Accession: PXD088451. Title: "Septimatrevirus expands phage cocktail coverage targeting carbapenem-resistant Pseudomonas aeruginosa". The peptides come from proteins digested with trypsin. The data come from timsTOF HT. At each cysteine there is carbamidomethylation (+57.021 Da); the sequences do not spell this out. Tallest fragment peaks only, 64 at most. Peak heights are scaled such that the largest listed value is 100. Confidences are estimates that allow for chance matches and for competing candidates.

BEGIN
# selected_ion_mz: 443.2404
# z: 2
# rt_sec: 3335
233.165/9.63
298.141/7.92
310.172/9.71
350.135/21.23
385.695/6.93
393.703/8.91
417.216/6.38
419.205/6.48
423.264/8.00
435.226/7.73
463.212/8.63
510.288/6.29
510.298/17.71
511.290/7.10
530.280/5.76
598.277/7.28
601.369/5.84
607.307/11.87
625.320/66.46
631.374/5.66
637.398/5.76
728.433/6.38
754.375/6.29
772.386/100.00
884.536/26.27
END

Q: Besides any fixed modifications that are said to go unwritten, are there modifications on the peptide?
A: Nope.

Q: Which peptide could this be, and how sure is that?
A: IFDSLYK
Posterior probability: 0.99

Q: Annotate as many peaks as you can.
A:
- 233.165: a2
- 310.172: y2
- 350.135: internal FDS
- 423.264: y3
- 463.212: b4
- 510.288: y4
- 607.307: y5-H2O
- 625.320: y5
- 754.375: y6-H2O
- 772.386: y6

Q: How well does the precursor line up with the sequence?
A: +2.1 ppm, based on a calculated m/z of 443.2395.

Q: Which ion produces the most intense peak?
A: The peak at m/z 772.386 is the ion y6, which here means the last 6 residues (FDSLYK), charge 1+.